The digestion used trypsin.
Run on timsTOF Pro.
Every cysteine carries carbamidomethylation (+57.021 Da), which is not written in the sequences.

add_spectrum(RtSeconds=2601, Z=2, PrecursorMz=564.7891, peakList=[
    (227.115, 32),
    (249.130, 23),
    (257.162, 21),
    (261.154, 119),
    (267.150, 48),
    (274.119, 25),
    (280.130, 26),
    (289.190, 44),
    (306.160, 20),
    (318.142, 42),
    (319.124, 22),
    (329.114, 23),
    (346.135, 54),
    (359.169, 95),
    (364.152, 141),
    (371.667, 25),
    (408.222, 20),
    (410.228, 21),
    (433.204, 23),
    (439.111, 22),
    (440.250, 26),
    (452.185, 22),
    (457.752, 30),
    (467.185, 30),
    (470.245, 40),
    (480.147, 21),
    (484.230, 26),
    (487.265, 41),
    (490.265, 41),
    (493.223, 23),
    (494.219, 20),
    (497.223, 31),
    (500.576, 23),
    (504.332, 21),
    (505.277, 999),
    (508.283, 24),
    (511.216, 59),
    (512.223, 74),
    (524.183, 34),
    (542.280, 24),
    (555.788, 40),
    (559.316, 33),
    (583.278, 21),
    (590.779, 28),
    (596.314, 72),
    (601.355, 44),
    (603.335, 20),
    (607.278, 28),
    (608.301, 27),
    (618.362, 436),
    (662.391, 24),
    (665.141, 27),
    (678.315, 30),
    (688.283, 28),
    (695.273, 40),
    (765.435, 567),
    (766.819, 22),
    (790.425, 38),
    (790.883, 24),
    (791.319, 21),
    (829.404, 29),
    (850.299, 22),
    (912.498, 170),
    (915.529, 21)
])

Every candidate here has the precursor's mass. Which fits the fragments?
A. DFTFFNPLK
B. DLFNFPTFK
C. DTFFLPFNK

The answer is DTFFLPFNK, option C. Totals of matched b and y ions: 4 for A, 0 for B and 8 for C.

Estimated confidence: 99%
Fragment annotation: [(261.15, "y2"), (346.14, "b3-H2O"), (359.17, "int PFN"), (364.15, "b3"), (408.22, "y3"), (487.27, "y4-H2O"), (505.28, "y4"), (511.22, "b4"), (555.79, "parent-H2O^2"), (618.36, "y5"), (765.44, "y6"), (912.50, "y7")]